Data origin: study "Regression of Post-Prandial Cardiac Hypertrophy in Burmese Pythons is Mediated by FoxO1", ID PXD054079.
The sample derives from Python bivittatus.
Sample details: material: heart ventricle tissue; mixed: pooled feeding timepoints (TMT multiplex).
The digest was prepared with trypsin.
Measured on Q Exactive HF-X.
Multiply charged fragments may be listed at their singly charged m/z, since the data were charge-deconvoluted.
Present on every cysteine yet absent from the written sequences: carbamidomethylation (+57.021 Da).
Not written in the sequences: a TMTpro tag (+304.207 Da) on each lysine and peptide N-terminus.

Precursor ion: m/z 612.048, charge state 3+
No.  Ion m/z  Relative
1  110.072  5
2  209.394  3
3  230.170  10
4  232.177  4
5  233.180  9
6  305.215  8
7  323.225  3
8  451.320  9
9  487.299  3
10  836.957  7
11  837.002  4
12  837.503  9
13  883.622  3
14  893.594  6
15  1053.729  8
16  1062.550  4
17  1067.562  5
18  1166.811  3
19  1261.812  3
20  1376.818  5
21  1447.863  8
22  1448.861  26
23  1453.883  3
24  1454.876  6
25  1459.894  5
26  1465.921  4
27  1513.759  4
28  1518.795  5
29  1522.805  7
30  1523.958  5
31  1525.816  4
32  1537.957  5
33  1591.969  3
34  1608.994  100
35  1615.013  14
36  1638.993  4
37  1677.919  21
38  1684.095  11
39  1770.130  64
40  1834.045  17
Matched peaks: 451.320 -> y1+ +K, 883.622 -> y2+ +K, 1053.729 -> y4+ +GL, 1166.811 -> y5+ +I, 305.215 -> tag ion
Proposed sequence: M[Oxidation]ESIGLKK (confidence 90%)
Mods: oxidation on M1; Explained intensity: 8%; Protein match: PRA1 family protein (ARL6IP5, A0A9F2WI14); Taxon: Python bivittatus; Neutral mass: 1833.122 Da; Order not fixed by the main ion series: M1-S3, G5-L6